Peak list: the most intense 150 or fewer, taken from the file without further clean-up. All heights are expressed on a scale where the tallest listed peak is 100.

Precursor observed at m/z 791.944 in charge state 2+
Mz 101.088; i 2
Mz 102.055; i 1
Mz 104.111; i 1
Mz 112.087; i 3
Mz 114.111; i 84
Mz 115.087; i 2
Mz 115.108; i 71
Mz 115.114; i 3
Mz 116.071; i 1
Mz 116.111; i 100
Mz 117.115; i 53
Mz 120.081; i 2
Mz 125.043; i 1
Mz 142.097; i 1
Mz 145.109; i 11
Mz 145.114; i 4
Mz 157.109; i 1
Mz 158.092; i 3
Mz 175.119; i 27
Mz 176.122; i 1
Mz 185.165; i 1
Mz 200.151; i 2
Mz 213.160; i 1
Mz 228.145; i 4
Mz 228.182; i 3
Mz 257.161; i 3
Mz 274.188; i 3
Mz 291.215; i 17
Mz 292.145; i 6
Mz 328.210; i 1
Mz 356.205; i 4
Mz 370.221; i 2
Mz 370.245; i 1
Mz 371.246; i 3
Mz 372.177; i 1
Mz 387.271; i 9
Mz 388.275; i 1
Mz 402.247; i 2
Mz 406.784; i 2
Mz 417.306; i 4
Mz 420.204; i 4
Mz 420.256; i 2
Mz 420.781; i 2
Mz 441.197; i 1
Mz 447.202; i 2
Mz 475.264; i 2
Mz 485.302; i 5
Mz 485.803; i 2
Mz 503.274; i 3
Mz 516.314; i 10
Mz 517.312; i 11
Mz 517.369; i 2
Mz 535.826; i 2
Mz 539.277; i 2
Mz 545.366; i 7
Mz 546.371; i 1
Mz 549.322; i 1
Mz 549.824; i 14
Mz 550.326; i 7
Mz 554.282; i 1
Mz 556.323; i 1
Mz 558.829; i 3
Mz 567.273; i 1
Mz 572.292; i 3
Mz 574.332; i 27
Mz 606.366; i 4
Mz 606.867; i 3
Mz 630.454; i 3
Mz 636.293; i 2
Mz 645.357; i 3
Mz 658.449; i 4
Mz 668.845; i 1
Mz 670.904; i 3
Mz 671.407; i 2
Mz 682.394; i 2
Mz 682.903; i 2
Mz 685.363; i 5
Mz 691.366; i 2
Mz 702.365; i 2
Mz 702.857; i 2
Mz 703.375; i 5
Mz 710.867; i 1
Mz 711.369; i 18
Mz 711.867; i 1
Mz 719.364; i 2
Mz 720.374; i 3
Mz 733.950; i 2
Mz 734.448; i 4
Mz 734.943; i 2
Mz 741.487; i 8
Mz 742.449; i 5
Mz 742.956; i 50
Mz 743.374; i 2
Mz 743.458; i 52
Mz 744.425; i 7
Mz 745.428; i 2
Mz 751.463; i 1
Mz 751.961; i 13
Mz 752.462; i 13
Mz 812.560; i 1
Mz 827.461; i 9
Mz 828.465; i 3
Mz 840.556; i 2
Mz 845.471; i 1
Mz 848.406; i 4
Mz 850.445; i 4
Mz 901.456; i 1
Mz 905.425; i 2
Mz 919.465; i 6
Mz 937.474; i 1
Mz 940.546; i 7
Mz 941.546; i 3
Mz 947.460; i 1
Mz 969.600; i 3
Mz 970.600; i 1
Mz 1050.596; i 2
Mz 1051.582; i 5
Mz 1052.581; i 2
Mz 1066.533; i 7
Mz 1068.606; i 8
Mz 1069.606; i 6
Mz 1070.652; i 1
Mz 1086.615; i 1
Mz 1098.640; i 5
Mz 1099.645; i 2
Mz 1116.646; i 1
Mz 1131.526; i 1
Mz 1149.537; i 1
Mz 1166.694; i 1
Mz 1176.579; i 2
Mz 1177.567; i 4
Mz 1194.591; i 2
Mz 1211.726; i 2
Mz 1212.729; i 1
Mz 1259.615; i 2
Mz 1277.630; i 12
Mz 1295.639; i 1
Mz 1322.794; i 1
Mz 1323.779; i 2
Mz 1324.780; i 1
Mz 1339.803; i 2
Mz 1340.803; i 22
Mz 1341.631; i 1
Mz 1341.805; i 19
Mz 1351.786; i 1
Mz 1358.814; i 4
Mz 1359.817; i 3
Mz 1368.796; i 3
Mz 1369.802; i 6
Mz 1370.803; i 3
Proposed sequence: (itraq4)-K(itraq4)QIT(ph)VEELVR
Reliability: almost certain
PTMs: an iTRAQ 4-plex tag on the N-terminus, an iTRAQ 4-plex tag on K1 and phosphorylation on T4
Chemical formula: C61[13C]6H120N17[15N]2O22P
Calculated mass: 1581.8735 Da
Protein: Plectin (Plec, Q9QXS1)
Protein positions: 4034-4043
Protein's organism: Mus musculus
Neutral mass: 1581.873 Da
Fragment annotation: 116.111 reporter ion | 114.111 reporter ion | 115.108 reporter ion | 117.115 reporter ion | 743.458 prec-H3PO4^2 M+1 | 742.956 prec-H3PO4^2 | 175.119 y1 | 549.824 b7-H3PO4^2 | 145.109 whole tag | 516.314 y4 | 387.271 y3 | 827.461 y7-H3PO4 | 741.487 b4-H3PO4 | 1068.606 y9-H3PO4 | 545.366 b2 | 744.425 y6 | 550.326 b7-H3PO4^2 M+1 | 940.546 y8-H3PO4 | 1069.606 y9-H3PO4 M+1 | 1098.640 b7-H3PO4 | 485.302 b6-H3PO4^2 | 417.306 b1 | 606.366 b8-H3PO4^2 | 658.449 b3 | 115.114 reporter ion | 257.161 y2-NH3 | 158.092 y1-NH3 | 828.465 y7-H3PO4 M+1 | 969.600 b6-H3PO4 | 941.546 y8-H3PO4 M+1 | 112.087 immonium R-NH3 | 274.188 y2 | 645.357 y5 | 630.454 a3 | 606.867 b8-H3PO4^2 M+1 | 420.781 b5-H3PO4^2 | 1211.726 b8-H3PO4 | 1099.645 b7-H3PO4 M+1 | 745.428 y6 M+1 | 840.556 b5-H3PO4 | 485.803 b6-H3PO4^2 M+1 | 517.369 a2 | 370.245 y3-NH3 | 970.600 b6-H3PO4 M+1 | 1212.729 b8-H3PO4 M+1 | 546.371 b2 M+1 | 388.275 y3 M+1 | 176.122 y1 M+1 | 157.109 y1-H2O | 102.055 immonium E | 372.177 int EEL

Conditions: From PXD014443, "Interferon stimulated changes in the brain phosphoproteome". Sampled organism(s): Mus musculus. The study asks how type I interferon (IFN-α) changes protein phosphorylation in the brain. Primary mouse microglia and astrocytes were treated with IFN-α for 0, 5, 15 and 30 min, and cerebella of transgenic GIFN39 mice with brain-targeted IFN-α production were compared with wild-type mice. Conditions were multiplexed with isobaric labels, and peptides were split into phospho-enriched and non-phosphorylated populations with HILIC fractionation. Experimental condition: material: primary astrocytes; extract: singly phosphorylated peptides; fraction: 2. Enzymatic digestion was performed using trypsin. Instrument = Q Exactive.